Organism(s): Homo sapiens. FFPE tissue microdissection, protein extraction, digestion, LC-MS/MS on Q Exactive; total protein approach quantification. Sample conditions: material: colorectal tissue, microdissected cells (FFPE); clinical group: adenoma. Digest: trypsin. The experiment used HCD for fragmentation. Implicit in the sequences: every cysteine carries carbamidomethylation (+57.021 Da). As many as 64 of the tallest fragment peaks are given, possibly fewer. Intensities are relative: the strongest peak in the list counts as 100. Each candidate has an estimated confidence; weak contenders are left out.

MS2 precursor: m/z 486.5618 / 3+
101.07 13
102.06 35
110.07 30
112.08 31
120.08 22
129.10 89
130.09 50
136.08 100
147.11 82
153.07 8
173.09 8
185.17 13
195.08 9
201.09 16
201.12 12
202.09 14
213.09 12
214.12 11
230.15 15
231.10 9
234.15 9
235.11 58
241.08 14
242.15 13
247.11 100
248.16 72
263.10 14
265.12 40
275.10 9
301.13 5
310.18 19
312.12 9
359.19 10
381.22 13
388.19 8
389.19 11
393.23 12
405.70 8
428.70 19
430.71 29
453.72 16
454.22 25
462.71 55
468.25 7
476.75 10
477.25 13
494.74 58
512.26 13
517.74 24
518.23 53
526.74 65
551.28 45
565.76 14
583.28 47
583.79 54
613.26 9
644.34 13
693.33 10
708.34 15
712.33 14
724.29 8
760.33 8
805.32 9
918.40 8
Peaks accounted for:
ion	m/z
immonium Q	101.07
a1	102.06
y1-H2O	129.10
y1-NH3	130.09
immonium Y	136.08
y1	147.11
internal ET-H2O	213.09
y2-H2O	230.15
internal ET	231.10
internal LQ	242.15
y2	248.16
a2	265.12
b2-H2O	275.10
y3-H2O	359.19
b3-H2O	388.19
y9(3+)	389.19
y7-CH4SO(2+)	430.71
y7(2+)	462.71
y8-CH4SO(2+)	494.74
y8-H2O(2+)	517.74
y8-NH3(2+)	518.23
y8(2+)	526.74
y9-CH4SO(2+)	551.28
y9(2+)	583.28
y9(2+)+i	583.79
Candidates:
- EYLQDRM[Oxidation]EETK | 0.99
Modifications: oxidation on M7
Calculated monoisotopic mass: 1456.6504 Da
Error: +9.0 ppm
Matched intensity: 61%
Backbone bonds with an ion: 5 of 10
From protein: Protein FAM210A (FAM210A, Q96ND0)
Protein's organism: Homo sapiens
Measured neutral mass: 1456.664 Da